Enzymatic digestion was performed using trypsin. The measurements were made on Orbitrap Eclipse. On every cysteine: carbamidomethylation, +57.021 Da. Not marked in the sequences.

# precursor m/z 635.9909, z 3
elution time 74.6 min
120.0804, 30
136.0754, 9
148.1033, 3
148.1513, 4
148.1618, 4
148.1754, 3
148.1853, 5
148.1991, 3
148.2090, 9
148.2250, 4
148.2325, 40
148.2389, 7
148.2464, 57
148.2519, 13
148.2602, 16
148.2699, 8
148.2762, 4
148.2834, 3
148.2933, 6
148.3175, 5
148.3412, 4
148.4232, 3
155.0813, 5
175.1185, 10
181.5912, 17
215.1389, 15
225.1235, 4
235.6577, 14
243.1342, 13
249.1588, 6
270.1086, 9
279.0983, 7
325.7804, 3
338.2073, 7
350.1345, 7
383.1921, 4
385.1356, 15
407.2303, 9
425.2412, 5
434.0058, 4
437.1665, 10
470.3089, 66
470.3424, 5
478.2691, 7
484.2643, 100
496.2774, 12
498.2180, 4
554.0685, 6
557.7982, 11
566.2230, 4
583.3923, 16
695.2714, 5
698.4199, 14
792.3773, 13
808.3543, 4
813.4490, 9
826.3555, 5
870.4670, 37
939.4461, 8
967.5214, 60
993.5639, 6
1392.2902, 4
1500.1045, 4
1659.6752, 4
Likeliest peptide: ELLSAYDFPGDDLPVVR [almost certain]
Mods: none | Elemental formula: C87H132N20O28 | Theoretical neutral mass: 1904.9520 Da | Mass error: -0.6 ppm | Backbone bonds with an ion: 9 of 16
Ion assignments: 175.1185 is y1, 470.3089 is y4, 235.6577 is y4^2+, 583.3923 is y5, 698.4199 is y6, 813.4490 is y7, 407.2303 is y7^2+, 870.4670 is y8, 967.5214 is y9, 484.2643 is y9^2+, 557.7982 is y10^2+, 243.1342 is b2, 792.3773 is b7, 939.4461 is b8, 225.1235 is b2-H2O, 338.2073 is b3-H2O, 425.2412 is b4-H2O, 496.2774 is b5-H2O, 215.1389 is a2, 155.0813 is PG internal, 270.1086 is PGD internal, 279.0983 is YD internal, 350.1345 is AYD internal, 385.1356 is PGDD internal, 437.1665 is SAYD internal, 498.2180 is PGDDL internal, 120.0804 is imm F, 136.0754 is imm Y